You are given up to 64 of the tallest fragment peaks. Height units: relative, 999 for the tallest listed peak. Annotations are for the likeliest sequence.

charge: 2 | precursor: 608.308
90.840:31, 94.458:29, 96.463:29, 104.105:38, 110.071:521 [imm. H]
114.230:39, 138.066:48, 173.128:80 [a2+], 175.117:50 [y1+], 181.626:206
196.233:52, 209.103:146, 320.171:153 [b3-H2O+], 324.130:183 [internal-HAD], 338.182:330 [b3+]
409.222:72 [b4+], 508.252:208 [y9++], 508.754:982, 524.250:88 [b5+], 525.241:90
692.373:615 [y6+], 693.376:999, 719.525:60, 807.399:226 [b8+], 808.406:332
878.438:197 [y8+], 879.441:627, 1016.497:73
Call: SLHADPVSSFR
P(correct): 0.99
Close rivals: none found
Backbone bonds with an ion: 6 of 10 | Protein's organism: Arabidopsis thaliana | Precursor neutral mass: 1214.601 Da

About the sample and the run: Source organism: Arabidopsis thaliana. The protein sample was treated with trypsin for digestion. Instrument: Orbitrap Fusion (fragmentation by HCD).